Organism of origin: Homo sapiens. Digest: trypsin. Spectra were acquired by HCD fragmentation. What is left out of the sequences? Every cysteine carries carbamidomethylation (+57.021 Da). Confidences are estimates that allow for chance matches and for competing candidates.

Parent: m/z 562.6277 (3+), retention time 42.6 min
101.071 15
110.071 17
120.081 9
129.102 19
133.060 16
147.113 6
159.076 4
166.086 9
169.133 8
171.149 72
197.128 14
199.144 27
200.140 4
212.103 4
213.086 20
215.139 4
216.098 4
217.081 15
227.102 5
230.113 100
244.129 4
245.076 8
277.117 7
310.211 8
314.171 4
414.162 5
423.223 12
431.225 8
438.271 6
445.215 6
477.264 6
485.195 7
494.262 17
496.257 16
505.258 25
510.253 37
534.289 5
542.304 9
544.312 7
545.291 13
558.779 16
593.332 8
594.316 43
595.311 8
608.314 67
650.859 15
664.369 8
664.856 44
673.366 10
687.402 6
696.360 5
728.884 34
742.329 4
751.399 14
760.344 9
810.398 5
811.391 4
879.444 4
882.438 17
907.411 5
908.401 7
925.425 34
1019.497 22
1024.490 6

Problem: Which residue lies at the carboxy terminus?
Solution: Asparagine, N.

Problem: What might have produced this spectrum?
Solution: LRSANPQDHPVIQPN - 0.99

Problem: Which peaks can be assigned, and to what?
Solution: {"101.071": "immonium Q", "110.071": "immonium H", "133.060": "y1", "159.076": "internal SA", "169.133": "internal PV-CO", "197.128": "internal PV", "212.103": "y2-H2O", "213.086": "y2-NH3", "230.113": "y2", "310.211": "internal PVI", "438.271": "internal PVIQ", "510.253": "b9++", "542.304": "b5", "558.779": "b10++", "608.314": "b11++", "664.856": "b12++", "728.884": "b13++", "882.438": "b8", "1019.497": "b9"}